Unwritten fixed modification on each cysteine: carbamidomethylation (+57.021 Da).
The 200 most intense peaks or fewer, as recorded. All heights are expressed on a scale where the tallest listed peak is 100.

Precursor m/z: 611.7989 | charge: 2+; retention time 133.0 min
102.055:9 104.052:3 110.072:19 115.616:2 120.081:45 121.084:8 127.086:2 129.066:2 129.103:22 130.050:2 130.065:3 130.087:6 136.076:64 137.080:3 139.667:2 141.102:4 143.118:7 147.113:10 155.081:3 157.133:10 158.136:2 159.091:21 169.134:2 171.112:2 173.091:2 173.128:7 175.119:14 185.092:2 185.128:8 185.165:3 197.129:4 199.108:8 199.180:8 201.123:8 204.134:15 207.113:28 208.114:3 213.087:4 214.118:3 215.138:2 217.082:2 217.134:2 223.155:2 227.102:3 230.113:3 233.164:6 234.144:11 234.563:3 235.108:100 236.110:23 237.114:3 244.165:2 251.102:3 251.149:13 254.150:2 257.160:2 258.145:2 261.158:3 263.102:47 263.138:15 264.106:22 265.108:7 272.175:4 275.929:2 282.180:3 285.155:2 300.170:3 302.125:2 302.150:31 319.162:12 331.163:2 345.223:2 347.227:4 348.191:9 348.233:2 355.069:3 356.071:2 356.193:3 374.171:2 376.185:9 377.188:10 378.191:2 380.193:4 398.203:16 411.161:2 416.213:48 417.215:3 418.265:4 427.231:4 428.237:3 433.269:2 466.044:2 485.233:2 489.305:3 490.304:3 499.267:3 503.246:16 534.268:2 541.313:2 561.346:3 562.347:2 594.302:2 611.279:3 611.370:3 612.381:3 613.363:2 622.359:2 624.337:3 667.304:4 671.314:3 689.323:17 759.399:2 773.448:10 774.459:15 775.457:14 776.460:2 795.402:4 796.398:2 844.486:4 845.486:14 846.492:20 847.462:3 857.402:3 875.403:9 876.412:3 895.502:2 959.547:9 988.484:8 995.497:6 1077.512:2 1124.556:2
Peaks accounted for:
| m/z | ion |
|---|---|
| 129.10 | y1-H2O |
| 130.09 | y1-NH3 |
| 136.08 | Y immonium |
| 137.08 | Y immonium iso1 |
| 147.11 | y1 |
| 157.13 | internal AL-CO |
| 158.14 | internal AL-CO iso1 |
| 159.09 | W immonium |
| 185.09 | internal SP |
| 185.13 | internal AL |
| 204.13 | y2 |
| 207.11 | a2 |
| 208.11 | a2 iso1 |
| 213.09 | internal PN(+0.98) |
| 235.11 | b2 |
| 236.11 | b2 iso1 |
| 237.11 | b2 iso2 |
| 272.18 | internal LW-CO |
| 300.17 | internal LW |
| 319.16 | y3 |
| 348.19 | b3 |
| 398.20 | y4-H2O |
| 416.21 | y4 |
| 417.22 | y4 iso1 |
| 485.23 | y5-H2O |
| 503.25 | y5 |
| 534.27 | b4 |
| 671.31 | y6-H2O |
| 689.32 | y6 |
| 875.40 | y7 |
| 876.41 | y7 iso1 |
| 988.48 | y8 |
Shortlist: {"YALWWSPN(+0.98)GK": "firm, 99%"}
Chemical formula: C60H79N13O15
Error: +1.1 ppm
Share of listed intensity explained: 45%
Cleavages seen: 8 of 9
Protein match: Prolyl endopeptidase FAP (FAP, Q12884)
Location: 210-219
Taxon: Homo sapiens

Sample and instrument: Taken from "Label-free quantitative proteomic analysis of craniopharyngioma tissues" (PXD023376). The sample is from Homo sapiens. Frozen tumor tissue digested with trypsin; label-free nanoLC-MS/MS on Ultimate 3000 RSLC with EASY-Spray C18 50 cm column coupled to Q Exactive Plus, data-dependent top-15 HCD acquisition. Sample conditions: material: tumor tissue; clinical group: papillary craniopharyngioma. Peptides were generated by digestion with trypsin. Instrument = Q Exactive Plus; fragmentation = HCD.